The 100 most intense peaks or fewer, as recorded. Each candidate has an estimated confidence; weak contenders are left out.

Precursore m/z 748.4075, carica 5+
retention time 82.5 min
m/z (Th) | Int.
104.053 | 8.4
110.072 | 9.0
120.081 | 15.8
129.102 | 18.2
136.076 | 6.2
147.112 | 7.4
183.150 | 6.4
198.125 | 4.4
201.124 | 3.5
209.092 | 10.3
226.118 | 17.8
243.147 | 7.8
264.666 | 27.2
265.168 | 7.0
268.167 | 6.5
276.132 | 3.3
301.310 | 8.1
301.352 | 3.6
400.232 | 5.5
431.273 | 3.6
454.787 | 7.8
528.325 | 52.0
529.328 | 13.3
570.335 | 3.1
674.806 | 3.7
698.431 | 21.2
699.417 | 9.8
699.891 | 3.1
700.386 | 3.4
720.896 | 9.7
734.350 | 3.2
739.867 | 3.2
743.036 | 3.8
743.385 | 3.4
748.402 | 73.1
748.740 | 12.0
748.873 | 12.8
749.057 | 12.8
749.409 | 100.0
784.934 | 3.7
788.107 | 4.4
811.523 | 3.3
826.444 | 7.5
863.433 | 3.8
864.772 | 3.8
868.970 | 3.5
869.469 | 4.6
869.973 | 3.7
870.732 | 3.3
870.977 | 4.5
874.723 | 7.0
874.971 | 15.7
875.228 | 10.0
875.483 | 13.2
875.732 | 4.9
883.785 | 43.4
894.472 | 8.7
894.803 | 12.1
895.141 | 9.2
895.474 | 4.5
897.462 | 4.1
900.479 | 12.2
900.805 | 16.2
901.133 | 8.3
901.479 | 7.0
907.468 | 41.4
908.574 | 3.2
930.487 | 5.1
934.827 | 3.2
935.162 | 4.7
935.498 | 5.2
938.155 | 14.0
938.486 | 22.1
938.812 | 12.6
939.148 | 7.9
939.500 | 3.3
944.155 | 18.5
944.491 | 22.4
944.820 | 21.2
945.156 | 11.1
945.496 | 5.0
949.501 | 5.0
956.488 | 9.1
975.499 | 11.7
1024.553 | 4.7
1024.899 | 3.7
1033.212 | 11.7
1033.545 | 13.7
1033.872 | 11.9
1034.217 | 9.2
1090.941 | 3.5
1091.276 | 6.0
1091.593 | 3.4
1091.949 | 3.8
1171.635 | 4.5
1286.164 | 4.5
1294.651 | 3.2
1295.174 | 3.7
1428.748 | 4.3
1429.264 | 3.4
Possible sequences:
1. NKPQSILGSSSVRDVPAPGLSLHPSSSMPIGLPAGRK: 90%
Formula: C162H273N49O50S
Explained intensity: 36%
Bonds covered: 12 of 36
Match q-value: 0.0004
From protein: Rho guanine nucleotide exchange factor 28 (Arhgef28, P97433)
Protein positions: 709-745
Fragment assignments:
- 147.112: y1
- 431.273: y4
- 528.325: y5
- 264.666: y5++
- 698.431: y7
- 811.523: y8
- 908.574: y9
- 454.787: y9++
- 1090.941: y33+++
- 243.147: b2
- 784.934: b15++
- 868.970: b17++
- 900.479: b27+++
- 944.155: b28+++
- 1033.212: b31+++
- 129.102: y1-H2O
- 226.118: b2-NH3
- 268.167: int VPA
- 104.053: M immonium
- 110.072: H immonium
- 265.168: y5++ isotope
- 529.328: y5 isotope
- 869.469: b17++ isotope
- 869.973: b17++ 2nd isotope
- 900.805: b27+++ isotope
- 901.133: b27+++ 2nd isotope
- 944.491: b28+++ isotope
- 944.820: b28+++ 2nd isotope
- 945.156: b28+++ 3rd isotope
- 1033.545: b31+++ isotope
- 1033.872: b31+++ 2nd isotope
- 1091.276: y33+++ isotope

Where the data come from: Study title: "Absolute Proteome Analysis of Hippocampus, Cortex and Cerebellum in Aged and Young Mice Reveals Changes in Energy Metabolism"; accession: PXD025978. The material is from Mus musculus. The protease used was trypsin. Instrument: Q Exactive HF, HCD.